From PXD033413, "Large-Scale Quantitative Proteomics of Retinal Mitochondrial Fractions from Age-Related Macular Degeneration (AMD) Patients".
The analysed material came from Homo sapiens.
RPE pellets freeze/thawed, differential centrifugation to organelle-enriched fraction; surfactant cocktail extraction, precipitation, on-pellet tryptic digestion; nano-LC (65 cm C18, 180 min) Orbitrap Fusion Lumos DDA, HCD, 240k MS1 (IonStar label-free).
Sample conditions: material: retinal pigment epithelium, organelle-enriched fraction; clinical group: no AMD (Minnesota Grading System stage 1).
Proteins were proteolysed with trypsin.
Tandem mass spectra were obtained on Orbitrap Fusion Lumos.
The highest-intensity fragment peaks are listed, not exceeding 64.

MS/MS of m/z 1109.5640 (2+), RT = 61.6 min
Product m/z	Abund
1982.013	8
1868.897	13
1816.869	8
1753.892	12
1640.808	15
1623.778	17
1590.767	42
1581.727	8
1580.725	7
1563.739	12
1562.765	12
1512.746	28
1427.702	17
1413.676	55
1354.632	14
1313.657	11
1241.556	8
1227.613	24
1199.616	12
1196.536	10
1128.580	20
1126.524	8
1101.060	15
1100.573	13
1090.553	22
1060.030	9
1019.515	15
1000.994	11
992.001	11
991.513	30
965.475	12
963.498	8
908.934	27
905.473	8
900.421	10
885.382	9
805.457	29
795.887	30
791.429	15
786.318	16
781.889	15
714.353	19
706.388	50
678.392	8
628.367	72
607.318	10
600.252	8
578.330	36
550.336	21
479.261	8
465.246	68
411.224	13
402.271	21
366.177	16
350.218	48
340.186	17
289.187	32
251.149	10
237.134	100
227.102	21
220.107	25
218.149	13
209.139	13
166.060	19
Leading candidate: VHLDIQVGEHANNYPEIAAK [almost certain]
PTMs: none
Calculated mass: 2217.1178 Da
Precursor mass error: -2.0 ppm
Bond coverage: 16 of 19
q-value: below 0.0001
Species: Homo sapiens
Order not shown by the fragments: G8-E9, P15-E16, A19-K20
Interpreted peaks: 209.139 [a2], 218.149 [y2], 227.102 [internal PE], 237.134 [b2], 251.149 [internal HL], 289.187 [y3], 340.186 [internal PEI], 350.218 [b3], 366.177 [internal HLD], 402.271 [y4], 411.224 [internal PEIA], 465.246 [b4], 479.261 [internal HLDI], 550.336 [a5], 578.330 [b5], 628.367 [y6], 678.392 [a6], 706.388 [b6], 714.353 [b13^2+], 791.429 [y7], 795.887 [b14^2+], 805.457 [b7], 900.421 [b16-NH3^2+], 905.473 [y8], 908.934 [b16^2+], 965.475 [b17^2+], 991.513 [b9], 1000.994 [b18^2+], 1019.515 [y9], 1060.030 [y19^2+], 1090.553 [y10], 1101.060 [precursor-NH3^2+], 1128.580 [b10], 1199.616 [b11], 1227.613 [y11], 1313.657 [b12], 1413.676 [y13], 1427.702 [b13], 1512.746 [y14], 1562.765 [a14], 1590.767 [b14], 1623.778 [y15-NH3], 1640.808 [y15], 1753.892 [y16], 1816.869 [b16], 1868.897 [y17], 1982.013 [y18]